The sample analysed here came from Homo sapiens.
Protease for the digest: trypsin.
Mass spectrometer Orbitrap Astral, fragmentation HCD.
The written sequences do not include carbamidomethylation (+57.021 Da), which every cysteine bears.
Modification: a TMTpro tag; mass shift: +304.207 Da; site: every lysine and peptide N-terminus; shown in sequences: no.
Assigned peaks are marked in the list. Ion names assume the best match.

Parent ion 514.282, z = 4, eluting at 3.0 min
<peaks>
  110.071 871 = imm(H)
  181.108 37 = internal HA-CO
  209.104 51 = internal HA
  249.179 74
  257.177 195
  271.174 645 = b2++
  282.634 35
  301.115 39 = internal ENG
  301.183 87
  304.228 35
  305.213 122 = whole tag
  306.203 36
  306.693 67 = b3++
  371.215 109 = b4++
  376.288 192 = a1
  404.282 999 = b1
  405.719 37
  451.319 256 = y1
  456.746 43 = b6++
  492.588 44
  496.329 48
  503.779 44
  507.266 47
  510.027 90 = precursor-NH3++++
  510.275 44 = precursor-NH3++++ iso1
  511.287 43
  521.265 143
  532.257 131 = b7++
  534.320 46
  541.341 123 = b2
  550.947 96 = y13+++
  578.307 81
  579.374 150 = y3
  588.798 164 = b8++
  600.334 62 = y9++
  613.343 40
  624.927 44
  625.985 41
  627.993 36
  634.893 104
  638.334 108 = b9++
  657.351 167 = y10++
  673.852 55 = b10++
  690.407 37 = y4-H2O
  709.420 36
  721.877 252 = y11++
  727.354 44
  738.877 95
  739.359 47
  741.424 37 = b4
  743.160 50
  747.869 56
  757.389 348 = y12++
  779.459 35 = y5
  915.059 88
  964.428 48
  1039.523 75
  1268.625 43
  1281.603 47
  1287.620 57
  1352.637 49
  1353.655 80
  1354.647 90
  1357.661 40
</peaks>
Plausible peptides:
* VHAENGELVAEGAK plus a sodium ion in place of a proton (+21.982 Da), site not determined (fairly confident, 90%)
Protein match: Dihydropyrimidinase-related protein 5 (DPYSL5, Q9BPU6) | Protein's organism: Homo sapiens | Observed mass: 2053.099 Da